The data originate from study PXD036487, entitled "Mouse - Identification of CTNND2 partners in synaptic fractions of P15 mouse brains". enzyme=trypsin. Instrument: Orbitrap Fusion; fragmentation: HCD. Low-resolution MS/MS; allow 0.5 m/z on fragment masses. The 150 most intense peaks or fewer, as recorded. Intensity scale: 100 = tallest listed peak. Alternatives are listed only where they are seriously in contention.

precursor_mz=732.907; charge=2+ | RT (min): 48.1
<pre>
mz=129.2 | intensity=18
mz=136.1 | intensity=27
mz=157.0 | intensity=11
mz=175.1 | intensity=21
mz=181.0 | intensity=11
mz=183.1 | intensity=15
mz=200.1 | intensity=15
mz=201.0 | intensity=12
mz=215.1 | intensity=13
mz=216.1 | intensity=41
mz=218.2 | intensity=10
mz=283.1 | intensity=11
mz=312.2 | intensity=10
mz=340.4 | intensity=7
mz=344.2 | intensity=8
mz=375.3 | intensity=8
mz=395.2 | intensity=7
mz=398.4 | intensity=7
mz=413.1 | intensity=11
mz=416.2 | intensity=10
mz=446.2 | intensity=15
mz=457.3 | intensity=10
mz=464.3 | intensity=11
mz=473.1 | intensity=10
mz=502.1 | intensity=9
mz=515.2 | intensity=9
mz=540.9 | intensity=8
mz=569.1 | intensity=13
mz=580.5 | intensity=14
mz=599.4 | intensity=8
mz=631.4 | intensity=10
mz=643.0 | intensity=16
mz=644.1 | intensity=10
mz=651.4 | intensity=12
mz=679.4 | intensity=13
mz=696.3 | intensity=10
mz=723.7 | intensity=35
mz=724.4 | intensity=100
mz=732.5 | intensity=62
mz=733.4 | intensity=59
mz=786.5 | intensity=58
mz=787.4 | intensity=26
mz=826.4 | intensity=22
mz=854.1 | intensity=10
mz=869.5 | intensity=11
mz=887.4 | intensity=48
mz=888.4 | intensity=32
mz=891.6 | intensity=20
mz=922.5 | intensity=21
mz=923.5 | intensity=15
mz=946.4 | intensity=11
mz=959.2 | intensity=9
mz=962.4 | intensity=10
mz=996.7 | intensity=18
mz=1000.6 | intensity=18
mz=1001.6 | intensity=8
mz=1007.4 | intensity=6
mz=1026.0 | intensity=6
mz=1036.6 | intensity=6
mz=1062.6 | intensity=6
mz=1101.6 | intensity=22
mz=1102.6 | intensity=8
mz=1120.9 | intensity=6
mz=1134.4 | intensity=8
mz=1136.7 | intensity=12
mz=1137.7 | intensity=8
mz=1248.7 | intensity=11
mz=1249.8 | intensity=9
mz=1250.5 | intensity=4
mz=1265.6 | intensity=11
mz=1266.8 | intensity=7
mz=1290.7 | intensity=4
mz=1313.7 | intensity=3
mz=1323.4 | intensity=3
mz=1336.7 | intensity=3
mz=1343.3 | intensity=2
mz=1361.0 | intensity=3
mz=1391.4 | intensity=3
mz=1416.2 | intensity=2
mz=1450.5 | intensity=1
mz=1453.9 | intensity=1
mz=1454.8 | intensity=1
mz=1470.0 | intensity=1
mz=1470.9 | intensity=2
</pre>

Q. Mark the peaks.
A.
175.1 y1
502.1 y4
631.4 y5
922.5 y7
1136.7 y9
569.1 y9²⁺
1265.6 y10
1336.7 y11
200.1 b2
1290.7 b11
157.0 y1-H2O
1248.7 y10-NH3
183.1 b2-NH3
312.2 b3-NH3
413.1 b4-NH3
946.4 b8-NH3
515.2 a5
723.7 precursor-H2O²⁺
136.1 imm(Y)
923.5 y7 13C
1137.7 y9 13C
1249.8 y10-NH3 13C
1266.8 y10 13C

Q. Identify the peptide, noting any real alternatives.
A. QAETLYKEILTR - high, 99%